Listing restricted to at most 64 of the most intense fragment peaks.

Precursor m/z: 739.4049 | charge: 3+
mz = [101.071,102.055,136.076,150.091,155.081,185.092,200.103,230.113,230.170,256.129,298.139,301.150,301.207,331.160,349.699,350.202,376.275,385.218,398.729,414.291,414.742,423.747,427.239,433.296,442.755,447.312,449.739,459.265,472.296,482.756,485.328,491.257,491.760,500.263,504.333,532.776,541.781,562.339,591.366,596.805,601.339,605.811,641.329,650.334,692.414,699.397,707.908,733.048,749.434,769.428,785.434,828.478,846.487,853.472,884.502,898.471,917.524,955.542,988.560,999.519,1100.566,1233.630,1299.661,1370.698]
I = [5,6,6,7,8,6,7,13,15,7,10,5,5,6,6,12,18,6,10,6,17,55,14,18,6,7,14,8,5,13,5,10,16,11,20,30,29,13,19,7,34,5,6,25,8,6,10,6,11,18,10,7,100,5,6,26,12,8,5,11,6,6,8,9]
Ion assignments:
| m/z | ion |
|---|---|
| 376.275 | y1 +K[TMT6plex] |
| 447.312 | y2 +A |
| 504.333 | y3 +G |
| 591.366 | y4 +S |
| 692.414 | y5 +T |
| 749.434 | y6 +G |
| 846.487 | y7 +P |
| 423.747 | y7 2+ |
| 917.524 | y8 +A |
| 459.265 | y8 2+ |
| 988.560 | y9 +A |
| 472.296 | b2 +[TMT6plex]-EI |
| 601.339 | b3 +E |
| 769.428 | b5 +PA |
| 898.471 | b6 +E |
| 999.519 | b7 +T |
| 1100.566 | b8 +T |
| 1299.661 | b10 +QA |
| 1370.698 | b11 +A |
| 828.478 | y7-H2O |
| 414.742 | y7-H2O 2+ |
| 155.081 | int. PG |
| 200.103 | int. QA |
| 230.113 | int. TQ |
| 256.129 | int. PGT |
| 298.139 | int. EPA |
| 301.150 | int. TQA |
| 331.160 | int. TTQ |
| 101.071 | immonium Q |
| 102.055 | immonium E |
| 230.170 | tag ion |
ID: [TMT6plex]-EIEPAETTQAAPGTSGAK[TMT6plex]
Certainty: 90%
Intensity explained: 59%

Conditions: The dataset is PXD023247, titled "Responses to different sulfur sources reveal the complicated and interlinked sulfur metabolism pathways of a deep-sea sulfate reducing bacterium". The specimen is from Oceanidesulfovibrio marinus. Proteolysis: trypsin. MS2 spectra: HCD, acquired on Q Exactive Plus.